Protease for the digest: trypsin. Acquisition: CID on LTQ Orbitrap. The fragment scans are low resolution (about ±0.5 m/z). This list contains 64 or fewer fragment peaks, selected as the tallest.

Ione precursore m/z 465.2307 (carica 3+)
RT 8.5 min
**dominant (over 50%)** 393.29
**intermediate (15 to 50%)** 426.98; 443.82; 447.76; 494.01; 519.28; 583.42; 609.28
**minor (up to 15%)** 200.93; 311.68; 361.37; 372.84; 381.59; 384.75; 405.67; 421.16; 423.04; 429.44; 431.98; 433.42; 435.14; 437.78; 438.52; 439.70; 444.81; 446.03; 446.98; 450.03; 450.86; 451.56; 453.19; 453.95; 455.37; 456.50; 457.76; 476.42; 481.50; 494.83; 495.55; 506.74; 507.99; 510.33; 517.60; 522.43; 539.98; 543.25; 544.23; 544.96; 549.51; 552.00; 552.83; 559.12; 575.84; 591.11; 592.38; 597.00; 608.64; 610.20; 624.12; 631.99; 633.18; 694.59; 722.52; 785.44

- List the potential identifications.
  1. DLKHDYKAM[Oxidation]EK (99%)

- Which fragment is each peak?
  y3 = 423.04, y6^2 = 393.29, y8^2 = 519.28, y9^2 = 583.42, y10^3 = 426.98, b5 = 609.28, a2 = 200.93, y4 or b4 = 494.01, b5 isotope = 610.20

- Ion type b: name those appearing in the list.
  b5.